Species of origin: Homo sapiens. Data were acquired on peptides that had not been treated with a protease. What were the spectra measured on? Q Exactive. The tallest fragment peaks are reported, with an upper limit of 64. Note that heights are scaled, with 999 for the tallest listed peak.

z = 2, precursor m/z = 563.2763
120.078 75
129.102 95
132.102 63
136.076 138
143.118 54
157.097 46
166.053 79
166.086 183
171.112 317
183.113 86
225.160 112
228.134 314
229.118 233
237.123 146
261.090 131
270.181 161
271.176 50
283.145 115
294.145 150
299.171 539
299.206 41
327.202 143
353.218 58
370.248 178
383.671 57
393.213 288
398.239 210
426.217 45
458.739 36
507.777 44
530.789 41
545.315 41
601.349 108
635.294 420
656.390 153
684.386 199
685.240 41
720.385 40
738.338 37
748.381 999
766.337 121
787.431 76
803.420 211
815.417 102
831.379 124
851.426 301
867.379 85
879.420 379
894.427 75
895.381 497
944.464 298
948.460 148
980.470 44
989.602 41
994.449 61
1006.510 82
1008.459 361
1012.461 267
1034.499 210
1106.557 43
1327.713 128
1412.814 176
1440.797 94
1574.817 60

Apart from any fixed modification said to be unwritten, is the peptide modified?
Affirmative: oxidation on M6.

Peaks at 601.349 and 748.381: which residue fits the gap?
A residue mass of 147.035, that of methionine (M) with oxidation, matches the observed gap of 147.032.

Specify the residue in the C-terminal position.
V, that is, valine.

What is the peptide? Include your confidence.
IPRSFM(+15.99)MEV, 99%

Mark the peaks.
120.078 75 imm. F
129.102 95 unknown
132.102 63 unknown
136.076 138 unknown
143.118 54 unknown
157.097 46 unknown
166.053 79 unknown
166.086 183 unknown
171.112 317 unknown
183.113 86 unknown
225.160 112 unknown
228.134 314 unknown
229.118 233 y2-H2O
237.123 146 unknown
261.090 131 unknown
270.181 161 unknown
271.176 50 unknown
283.145 115 unknown
294.145 150 unknown
299.171 539 unknown
299.206 41 unknown
327.202 143 unknown
353.218 58 unknown
370.248 178 unknown
383.671 57 unknown
393.213 288 unknown
398.239 210 unknown
426.217 45 unknown
458.739 36 unknown
507.777 44 unknown
530.789 41 unknown
545.315 41 unknown
601.349 108 b5
635.294 420 internal PRSFM(+15.99)
656.390 153 unknown
684.386 199 b6-CH4SO
685.240 41 unknown
720.385 40 a6
738.338 37 unknown
748.381 999 b6
766.337 121 internal PRSFM(+15.99)M
787.431 76 unknown
803.420 211 unknown
815.417 102 unknown
831.379 124 unknown
851.426 301 a7
867.379 85 unknown
879.420 379 b7
894.427 75 unknown
895.381 497 unknown
944.464 298 b8-CH4SO
948.460 148 y8-CH4SO
980.470 44 a8
989.602 41 unknown
994.449 61 y8-H2O
1006.510 82 unknown
1008.459 361 b8
1012.461 267 y8
1034.499 210 unknown
1106.557 43 unknown
1327.713 128 unknown
1412.814 176 unknown
1440.797 94 unknown
1574.817 60 unknown

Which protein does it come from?
E3 ubiquitin-protein ligase RBBP6 (RBBP6, Q7Z6E9), residues 194 to 202.